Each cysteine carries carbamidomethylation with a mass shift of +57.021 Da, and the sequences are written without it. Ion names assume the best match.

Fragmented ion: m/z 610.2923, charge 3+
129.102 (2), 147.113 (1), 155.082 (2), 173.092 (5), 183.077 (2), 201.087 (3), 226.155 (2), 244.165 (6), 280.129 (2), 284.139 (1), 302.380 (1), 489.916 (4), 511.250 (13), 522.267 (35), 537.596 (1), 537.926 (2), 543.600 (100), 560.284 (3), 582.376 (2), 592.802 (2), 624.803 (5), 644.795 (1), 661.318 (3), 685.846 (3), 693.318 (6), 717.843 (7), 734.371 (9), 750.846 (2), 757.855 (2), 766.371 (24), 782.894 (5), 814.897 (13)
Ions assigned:
147.11  y1
244.17  y2
560.28  y10^2
624.80  y11^2
717.84  y12^2
766.37  y13^2
511.25  y13^3
814.90  y14^2
543.60  y14^3
201.09  b2
129.10  y1-H2O
226.16  y2-H2O
592.80  y11-CH4SO^2
685.85  y12-CH4SO^2
734.37  y13-CH4SO^2
757.86  y13-NH3^2
782.89  y14-CH4SO^2
183.08  b2-H2O
280.13  b3-H2O
173.09  a2
First choice: EAPPWENSSM(ox)RGLNPK
Est. probability: 0.90
Next best: n/a
Chemical formula: C78H121N23O26S
Mass error: -1.3 ppm
Bond coverage: 7 of 15
Protein's organism: Homo sapiens
Order not shown by the fragments: E1-A2, N7-N14

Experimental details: The material is from Homo sapiens. Conditions of this sample: material: cultured breast cancer cells. The proteins underwent trypsin digestion. Fragment ions were generated by HCD.